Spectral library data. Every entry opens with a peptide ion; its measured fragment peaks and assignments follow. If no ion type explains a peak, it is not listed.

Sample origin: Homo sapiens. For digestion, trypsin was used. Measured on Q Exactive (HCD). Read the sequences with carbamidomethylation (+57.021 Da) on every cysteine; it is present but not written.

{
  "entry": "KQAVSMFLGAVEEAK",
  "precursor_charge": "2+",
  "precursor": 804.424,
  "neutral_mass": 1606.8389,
  "mz": [101.071,102.055,120.081,129.102,130.086,147.112,200.102,201.123,218.149,229.118,239.150,240.134,257.161,328.197,347.190,427.266,476.233,575.301,703.361,816.443,963.514,1033.541,1094.550,1181.582,1280.649,1351.692,1462.710,1479.749],
  "I": [12,7,26,100,14,26,7,27,24,22,16,20,7,7,7,13,20,7,39,23,38,17,16,60,27,52,14,15],
  "label": ["Q immonium","E immonium","F immonium","y1-H2O","y1-NH3","y1","int QA","y2-NH3","y2","int VE","b2-H2O","b2-NH3","b2","b3","y3","b4","y4","y5","y7","y8","y9","b10","y10","y11","y12","y13","y14-NH3","y14"]
}
Assignment confidence: very high, 99%

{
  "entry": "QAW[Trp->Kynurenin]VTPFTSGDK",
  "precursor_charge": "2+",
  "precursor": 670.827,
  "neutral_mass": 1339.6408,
  "mz": [101.071,129.102,147.113,172.108,182.092,183.076,200.103,201.123,372.166,373.150,390.177,406.192,507.240,573.266,605.255,654.309,661.820,733.351,751.360,852.407,951.476,1124.525,1141.550],
  "I": [8,22,13,19,24,13,19,10,14,27,19,15,20,8,10,8,20,8,100,78,31,12,25],
  "label": ["a1","y1-H2O","y1","a2","b2-H2O","b2-NH3","b2","int VT","b3-H2O","b3-NH3","b3","y4","y5","b5-NH3","int PFTSGD","y6","p-H2O^2","y7-H2O","y7","y8","y9","y10-NH3","y10"]
}
Assignment confidence: high, 90%